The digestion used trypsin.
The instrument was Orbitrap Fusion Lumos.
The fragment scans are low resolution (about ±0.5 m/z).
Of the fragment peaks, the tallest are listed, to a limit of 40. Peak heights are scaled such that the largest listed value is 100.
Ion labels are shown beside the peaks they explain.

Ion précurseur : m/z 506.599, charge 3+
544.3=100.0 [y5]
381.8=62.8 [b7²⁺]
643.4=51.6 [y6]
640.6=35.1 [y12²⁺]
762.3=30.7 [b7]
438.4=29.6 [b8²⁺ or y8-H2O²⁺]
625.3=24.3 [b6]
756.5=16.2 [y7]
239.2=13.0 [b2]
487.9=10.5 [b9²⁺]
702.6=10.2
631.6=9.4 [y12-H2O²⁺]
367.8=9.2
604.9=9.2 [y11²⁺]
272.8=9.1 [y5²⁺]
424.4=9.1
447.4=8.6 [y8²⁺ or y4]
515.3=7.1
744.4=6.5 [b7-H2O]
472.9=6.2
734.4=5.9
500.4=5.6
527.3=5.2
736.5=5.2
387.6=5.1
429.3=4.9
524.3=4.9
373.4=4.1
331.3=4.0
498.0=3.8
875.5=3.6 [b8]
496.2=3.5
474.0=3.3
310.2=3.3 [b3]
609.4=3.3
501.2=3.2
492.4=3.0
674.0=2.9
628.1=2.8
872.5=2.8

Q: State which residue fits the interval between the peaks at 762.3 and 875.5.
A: Difference 113.2, in line with leucine or isoleucine (L/I) (residue mass 113.1).

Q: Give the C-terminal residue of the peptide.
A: Arginine, written R.

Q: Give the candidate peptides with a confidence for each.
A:
1. THATVDHIVPTGNR, probability 0.99

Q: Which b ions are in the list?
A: b2, b3, b6, b7, b8 and b9.